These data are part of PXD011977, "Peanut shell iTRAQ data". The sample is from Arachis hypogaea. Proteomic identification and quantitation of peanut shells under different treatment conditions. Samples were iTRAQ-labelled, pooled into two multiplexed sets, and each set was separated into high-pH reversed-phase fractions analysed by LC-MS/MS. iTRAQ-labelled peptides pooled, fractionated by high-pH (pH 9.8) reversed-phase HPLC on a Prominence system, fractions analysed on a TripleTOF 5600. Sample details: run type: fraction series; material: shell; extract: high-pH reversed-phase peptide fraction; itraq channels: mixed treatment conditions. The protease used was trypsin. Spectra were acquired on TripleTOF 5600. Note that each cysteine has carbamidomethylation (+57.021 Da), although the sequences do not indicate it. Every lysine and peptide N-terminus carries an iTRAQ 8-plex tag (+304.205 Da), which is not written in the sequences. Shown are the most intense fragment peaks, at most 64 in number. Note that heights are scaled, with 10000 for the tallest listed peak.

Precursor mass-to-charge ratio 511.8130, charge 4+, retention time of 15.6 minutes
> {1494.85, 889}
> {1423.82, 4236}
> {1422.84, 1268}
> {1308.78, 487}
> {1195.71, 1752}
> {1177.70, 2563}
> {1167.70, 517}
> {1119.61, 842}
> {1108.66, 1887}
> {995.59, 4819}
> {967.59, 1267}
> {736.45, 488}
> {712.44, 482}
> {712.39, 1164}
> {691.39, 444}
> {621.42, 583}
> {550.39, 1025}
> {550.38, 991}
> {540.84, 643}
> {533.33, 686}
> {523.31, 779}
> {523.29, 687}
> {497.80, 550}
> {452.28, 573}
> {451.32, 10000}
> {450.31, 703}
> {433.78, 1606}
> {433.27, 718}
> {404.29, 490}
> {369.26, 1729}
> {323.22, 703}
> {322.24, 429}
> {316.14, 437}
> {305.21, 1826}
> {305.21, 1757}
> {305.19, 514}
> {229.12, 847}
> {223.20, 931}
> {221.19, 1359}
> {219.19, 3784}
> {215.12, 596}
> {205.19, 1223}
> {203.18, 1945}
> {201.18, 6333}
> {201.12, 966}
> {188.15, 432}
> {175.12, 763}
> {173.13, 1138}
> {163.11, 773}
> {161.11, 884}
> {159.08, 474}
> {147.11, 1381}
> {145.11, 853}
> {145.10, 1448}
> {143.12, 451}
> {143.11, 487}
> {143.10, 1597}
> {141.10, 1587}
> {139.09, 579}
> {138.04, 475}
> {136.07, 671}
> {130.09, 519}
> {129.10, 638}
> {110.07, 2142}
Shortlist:
- KEELSLDAVK | high
PTMs: only the fixed ones; Theoretical neutral mass: 2043.2344 Da; Share of listed intensity explained: 41%; Bond coverage: 9 of 9; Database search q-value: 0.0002; Neutral mass: 2043.223 Da; Order not shown by the fragments: none
Assignments: 451.32 = y1; 550.39 = y2; 621.42 = y3; 736.45 = y4; 369.26 = b1^2; 433.78 = b2^2; 995.59 = b3; 1108.66 = b4; 1195.71 = b5; 1308.78 = b6; 1423.82 = b7; 1494.85 = b8; 1177.70 = b5-18; 967.59 = a3; 305.21 = tag ion